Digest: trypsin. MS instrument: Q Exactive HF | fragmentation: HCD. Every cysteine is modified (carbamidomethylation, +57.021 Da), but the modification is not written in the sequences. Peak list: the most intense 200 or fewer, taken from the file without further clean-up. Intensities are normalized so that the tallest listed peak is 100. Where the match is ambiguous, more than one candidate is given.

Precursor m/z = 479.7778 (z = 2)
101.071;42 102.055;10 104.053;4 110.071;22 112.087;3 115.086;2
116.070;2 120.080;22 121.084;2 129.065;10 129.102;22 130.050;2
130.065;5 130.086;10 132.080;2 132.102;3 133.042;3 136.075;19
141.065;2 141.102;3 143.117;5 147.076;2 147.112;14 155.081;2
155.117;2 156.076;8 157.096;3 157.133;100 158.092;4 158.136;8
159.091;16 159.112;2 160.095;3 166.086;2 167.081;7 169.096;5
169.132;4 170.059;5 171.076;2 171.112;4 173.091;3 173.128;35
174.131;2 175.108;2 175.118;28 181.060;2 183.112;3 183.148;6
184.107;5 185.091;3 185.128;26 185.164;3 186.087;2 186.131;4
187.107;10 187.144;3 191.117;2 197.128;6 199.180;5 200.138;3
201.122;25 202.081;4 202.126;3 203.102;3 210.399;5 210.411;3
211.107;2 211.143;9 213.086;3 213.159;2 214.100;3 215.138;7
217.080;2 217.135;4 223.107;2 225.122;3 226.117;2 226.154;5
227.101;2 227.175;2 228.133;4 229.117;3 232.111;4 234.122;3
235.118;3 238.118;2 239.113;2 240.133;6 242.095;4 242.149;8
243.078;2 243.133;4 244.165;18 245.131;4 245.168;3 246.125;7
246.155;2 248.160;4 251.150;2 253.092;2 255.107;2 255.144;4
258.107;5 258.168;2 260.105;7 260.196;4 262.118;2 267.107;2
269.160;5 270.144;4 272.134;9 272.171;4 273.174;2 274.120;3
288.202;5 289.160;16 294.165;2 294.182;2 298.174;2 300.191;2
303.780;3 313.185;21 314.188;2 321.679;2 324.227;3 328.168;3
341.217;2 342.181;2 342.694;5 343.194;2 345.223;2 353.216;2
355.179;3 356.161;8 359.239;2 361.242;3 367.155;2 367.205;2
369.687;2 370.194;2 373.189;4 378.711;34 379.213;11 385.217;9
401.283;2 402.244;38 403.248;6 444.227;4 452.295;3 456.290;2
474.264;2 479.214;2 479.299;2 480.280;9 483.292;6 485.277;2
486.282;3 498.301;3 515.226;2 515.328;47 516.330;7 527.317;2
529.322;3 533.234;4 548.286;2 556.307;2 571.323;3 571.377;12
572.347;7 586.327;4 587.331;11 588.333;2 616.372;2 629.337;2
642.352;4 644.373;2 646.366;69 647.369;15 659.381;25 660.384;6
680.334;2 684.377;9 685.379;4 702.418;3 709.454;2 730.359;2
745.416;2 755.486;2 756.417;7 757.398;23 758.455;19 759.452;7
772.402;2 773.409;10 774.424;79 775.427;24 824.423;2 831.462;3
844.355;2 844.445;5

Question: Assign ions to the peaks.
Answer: immonium Q = 101.071 | immonium M = 104.053 | immonium R-NH3 = 112.087 | a2 = 157.133 | y1-NH3 = 158.092 | a2 iso1 = 158.136 | y1 = 175.118 | b2 = 185.128 | b2 iso1 = 186.131 | internal-IL-CO = 199.180 | internal-LN-CO = 200.138 | internal-MI-CO = 217.135 | internal-IL = 227.175 | internal-LN = 228.133 | internal-QM-CO = 232.111 | internal-IQ = 242.149 | internal-MI = 245.131 | y4(2+) = 258.168 | internal-QM = 260.105 | y2-NH3 = 272.134 | y2 = 289.160 | b3 = 313.185 | b3 iso1 = 314.188 | internal-ILN = 341.217 | internal-IQM = 373.189 | y3-NH3 = 385.217 | y3 = 402.244 | y3 iso1 = 403.248 | b4 = 444.227 | y4-NH3 = 498.301 | y4 = 515.328 | y4 iso1 = 516.330 | y5-NH3 = 629.337 | y5 = 646.366 | y5 iso1 = 647.369 | y6-NH3 = 757.398 | y6 = 774.424 | y6 iso1 = 775.427

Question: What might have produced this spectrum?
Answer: {"AIQMILNR": "near certain"}

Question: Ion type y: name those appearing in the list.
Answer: y1, y2, y3, y4, y5 and y6.

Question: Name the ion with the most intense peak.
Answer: Assignment for m/z 157.133: a2, i.e. the first 2 residues (AI), charge 1+, minus CO.